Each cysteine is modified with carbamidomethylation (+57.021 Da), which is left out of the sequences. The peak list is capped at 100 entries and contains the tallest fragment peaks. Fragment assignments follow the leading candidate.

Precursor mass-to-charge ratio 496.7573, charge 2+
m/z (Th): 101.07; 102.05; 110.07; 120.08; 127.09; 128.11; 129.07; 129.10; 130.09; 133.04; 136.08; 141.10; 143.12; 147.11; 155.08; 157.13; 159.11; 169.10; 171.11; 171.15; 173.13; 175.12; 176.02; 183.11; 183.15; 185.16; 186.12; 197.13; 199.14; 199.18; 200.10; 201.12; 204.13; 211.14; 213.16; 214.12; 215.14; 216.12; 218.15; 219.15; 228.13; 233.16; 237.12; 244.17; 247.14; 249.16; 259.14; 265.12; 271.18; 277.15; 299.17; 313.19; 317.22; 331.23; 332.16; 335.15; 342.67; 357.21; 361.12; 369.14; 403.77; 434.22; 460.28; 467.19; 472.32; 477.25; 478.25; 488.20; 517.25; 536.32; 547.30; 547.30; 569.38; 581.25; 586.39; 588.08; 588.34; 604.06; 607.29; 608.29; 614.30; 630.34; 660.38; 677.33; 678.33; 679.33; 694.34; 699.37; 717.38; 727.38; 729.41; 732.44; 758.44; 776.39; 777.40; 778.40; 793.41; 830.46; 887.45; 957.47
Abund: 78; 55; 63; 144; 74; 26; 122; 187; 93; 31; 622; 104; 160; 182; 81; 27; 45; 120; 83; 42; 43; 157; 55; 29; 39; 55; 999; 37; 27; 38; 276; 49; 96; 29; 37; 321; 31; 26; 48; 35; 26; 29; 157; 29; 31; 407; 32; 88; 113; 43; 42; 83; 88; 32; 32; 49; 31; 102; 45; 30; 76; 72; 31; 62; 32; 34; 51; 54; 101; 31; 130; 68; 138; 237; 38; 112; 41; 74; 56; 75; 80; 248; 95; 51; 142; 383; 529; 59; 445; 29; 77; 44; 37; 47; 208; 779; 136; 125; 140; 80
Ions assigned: 175.12 = y1, 335.15 = y2, 434.22 = y3, 581.25 = y4, 694.34 = y5, 793.41 = y6, 129.07 = b2, 200.10 = b3, 299.17 = b4, 517.25 = y4-CH4SO, 630.34 = y5-CH4SO, 729.41 = y6-CH4SO, 101.07 = a2, 271.18 = a4, 133.04 = Imm-C(cam)
Possible peptides:
#1 AGAVLM[Oxidation]VCR | very likely
PTMs: oxidation on M6
Error: +5.8 ppm
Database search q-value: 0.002
Neutral mass: 991.500 Da

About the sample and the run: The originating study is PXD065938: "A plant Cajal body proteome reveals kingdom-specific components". The sample derives from Nicotiana benthamiana. Conditions of this sample: material: leaf nuclear fractions and isolated Cajal bodies; extract: fluorescence-activated sorted nuclei and particles, crosslink reversed; method: label-free, Orbitrap Exploris 480, top20 HCD; pooled peak list. Proteins were proteolysed with trypsin. Peaks come from MaxQuant's processed lists, in which most multiply charged fragments are given as 1+.